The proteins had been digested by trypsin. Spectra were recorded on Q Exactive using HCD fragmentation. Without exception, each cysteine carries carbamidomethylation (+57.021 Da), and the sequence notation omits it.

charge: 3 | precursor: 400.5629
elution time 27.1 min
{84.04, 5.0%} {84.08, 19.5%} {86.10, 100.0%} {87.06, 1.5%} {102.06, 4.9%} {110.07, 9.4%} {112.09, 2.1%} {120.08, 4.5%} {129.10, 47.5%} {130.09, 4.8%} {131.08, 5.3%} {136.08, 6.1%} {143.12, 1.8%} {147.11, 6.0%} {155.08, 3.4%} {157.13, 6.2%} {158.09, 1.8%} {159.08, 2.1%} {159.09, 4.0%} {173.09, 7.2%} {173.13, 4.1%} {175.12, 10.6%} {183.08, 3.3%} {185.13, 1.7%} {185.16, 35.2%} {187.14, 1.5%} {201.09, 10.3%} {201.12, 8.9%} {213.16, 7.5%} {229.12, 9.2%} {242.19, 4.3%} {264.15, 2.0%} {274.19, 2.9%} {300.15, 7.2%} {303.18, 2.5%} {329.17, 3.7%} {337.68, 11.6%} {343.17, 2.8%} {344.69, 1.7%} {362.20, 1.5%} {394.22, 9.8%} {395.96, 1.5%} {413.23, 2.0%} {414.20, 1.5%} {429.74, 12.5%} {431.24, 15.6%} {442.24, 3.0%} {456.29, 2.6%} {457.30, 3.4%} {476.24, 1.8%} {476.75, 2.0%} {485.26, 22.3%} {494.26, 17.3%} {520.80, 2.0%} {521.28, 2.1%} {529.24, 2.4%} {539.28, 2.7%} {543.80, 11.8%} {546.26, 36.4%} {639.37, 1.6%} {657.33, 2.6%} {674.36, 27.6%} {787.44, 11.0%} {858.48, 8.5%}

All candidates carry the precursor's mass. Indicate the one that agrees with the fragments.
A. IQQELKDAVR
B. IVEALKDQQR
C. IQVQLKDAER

B (IVEALKDQQR).

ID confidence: near certain
Peak identities: 84.04 is imm. E-18; 84.08 is imm. K-17; 86.10 is imm. L/I; 102.06 is imm. E; 112.09 is imm. R-17; 158.09 is y1-17; 173.09 is internal EA-28; 175.12 is y1; 183.08 is internal EA-18; 185.16 is a2; 201.09 is internal EA; 201.12 is internal VE-28; 213.16 is b2; 229.12 is internal VE; 242.19 is internal LK; 300.15 is internal VEA; 303.18 is y2; 329.17 is y5-17^2; 337.68 is y5^2; 394.22 is y6^2; 429.74 is y7^2; 431.24 is y3; 485.26 is y8-18^2; 494.26 is y8^2; 529.24 is y4-17; 543.80 is y9^2; 546.26 is y4; 657.33 is y5-17; 674.36 is y5; 787.44 is y6; 858.48 is y7